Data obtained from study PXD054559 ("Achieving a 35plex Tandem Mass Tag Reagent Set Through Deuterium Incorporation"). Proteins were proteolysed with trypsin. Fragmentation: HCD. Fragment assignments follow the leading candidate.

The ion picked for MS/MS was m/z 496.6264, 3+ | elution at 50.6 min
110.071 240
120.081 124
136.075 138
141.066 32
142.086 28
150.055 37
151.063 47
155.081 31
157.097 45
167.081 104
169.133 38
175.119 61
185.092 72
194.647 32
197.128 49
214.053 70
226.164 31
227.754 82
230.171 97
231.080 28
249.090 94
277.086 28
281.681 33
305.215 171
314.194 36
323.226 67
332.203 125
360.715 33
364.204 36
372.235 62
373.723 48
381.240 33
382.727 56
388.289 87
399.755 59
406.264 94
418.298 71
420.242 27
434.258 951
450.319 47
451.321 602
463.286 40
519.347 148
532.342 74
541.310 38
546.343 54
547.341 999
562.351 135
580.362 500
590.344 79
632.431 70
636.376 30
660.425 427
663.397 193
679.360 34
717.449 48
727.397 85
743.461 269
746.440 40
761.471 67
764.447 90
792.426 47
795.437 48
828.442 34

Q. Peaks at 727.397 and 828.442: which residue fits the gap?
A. The gap equals 101.045 and corresponds to threonine (T), which has a residue mass of 101.048.

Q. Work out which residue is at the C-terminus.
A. Lysine, i.e. K.

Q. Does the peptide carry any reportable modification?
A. Yes, a TMTpro tag on the N-terminus, oxidation on M5 and a TMTpro tag on K7.

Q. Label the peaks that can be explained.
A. b2 (547.341); b1 (434.258); y1 (451.321); y2 (580.362); b3 (660.425); b4-H2O (743.461); y3-CH4SO (663.397); whole tag (305.215); a2 (519.347); y2-H2O (562.351); y3-CH4SO 2+ (332.203); a1 (406.264); int. TM[+15.9949] (249.090); y4-CH4SO (764.447); y3 (727.397); a3 (632.431); b4 (761.471); y3 2+ (364.204); y4 (828.442); y2-H2O 2+ (281.681); y1 2+ (226.164); int. M[+15.9949]E (277.086); int. TM[+15.9949]-H2O (231.080)

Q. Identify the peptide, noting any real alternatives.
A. [+304.2071]-EILTM[+15.9949]EK[+304.2071]
Confidence: secure, 99%
Alternatives: none

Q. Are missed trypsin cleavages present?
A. None were missed.